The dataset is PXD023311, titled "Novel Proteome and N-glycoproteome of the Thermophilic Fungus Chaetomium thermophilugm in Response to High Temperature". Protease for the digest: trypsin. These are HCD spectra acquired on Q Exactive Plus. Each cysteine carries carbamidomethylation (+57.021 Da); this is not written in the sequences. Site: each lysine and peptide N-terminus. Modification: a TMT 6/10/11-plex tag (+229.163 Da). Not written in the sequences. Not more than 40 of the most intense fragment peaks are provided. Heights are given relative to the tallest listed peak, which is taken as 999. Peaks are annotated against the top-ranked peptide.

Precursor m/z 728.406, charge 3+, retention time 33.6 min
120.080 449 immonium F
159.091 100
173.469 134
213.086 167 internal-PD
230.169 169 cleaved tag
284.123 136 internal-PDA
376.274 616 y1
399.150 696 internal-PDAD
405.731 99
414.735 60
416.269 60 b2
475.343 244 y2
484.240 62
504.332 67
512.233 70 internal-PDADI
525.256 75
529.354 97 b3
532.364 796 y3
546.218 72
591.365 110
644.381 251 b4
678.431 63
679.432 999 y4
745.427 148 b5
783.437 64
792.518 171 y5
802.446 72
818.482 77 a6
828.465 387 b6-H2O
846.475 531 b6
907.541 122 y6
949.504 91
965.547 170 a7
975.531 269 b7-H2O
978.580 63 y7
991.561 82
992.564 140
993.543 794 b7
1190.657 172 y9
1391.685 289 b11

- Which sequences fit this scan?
  #1 VSIDTTFPDADIFGVK: 0.99

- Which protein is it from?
  Translocon-associated protein subunit alpha (CTHT_0065860, G0SGC8, Chaetomium thermophilum), residues 43 to 58.

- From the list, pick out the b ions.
  b2, b3, b4, b5, b6, b7 and b11.

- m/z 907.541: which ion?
  m/z 907.541 is identified as y6, representing the last 6 residues (DIFGVK), charge 1+.